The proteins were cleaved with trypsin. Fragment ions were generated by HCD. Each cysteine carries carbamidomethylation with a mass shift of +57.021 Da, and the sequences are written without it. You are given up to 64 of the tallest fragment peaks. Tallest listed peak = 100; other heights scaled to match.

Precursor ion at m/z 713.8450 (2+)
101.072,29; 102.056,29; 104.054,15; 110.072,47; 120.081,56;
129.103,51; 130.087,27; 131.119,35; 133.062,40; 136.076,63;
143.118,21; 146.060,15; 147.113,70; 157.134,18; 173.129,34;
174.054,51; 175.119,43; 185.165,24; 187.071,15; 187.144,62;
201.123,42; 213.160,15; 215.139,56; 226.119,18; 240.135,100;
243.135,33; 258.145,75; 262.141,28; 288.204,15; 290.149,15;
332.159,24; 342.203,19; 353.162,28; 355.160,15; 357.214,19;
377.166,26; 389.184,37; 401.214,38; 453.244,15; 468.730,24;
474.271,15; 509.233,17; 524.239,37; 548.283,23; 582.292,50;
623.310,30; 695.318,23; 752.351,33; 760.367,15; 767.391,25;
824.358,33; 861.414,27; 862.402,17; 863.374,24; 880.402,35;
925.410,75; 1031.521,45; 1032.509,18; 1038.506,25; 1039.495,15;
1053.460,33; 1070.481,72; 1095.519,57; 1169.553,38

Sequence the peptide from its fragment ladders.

The 2+ precursor at m/z 713.8450 corresponds to a neutral mass of 1425.675 Da.

y series | from C-terminus | start H2O + H+ (19.018):
y1 147.113: +128.095 = K
y2 262.141: +115.028 = D
y3 377.166: +115.025 = D
y4 524.239: +147.073 = F
y5 623.310: +99.071 = V
y6 752.351: +129.041 = E
y7 880.402: +128.051 = Q
y8 1070.481: +190.079 = W(+3.99)
y9 1169.553: +99.072 = V
Remainder from the last y ion to MH+: 257.13 = perhaps A + W, or E + K, or R + T (order unknown)

Starting from a proton (1.007), the b series reads from the N-terminus:
b 258.145: +257.138 = perhaps E + K, or R + T (order unknown)
b 357.214: +99.069 = V

The steps fix {257.138}VW(+3.99)QEVFDDK, where a mass stands for residues that they leave open.

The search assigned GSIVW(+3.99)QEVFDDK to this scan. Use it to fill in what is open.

- GSI: calculated 257.138, observed 257.138
The peptide's calculated mass is 1425.678 Da.

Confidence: high, 90%
Peak assignments: 147.113 = y(1) | 262.141 = y(2) | 377.166 = y(3) | 524.239 = y(4) | 623.310 = y(5) | 752.351 = y(6) | 880.402 = y(7) | 1070.481 = y(8) | 1169.553 = y(9) | 258.145 = b(3) | 357.214 = b(4) | 129.103 = y(1)-H2O | 130.087 = y(1)-NH3 | 862.402 = y(7)-H2O | 863.374 = y(7)-NH3 | 1053.460 = y(8)-NH3 | 240.135 = b(3)-H2O | 1032.509 = b(9)-H2O | 101.072 = imm(Q) | 102.056 = imm(E) | 120.081 = imm(F)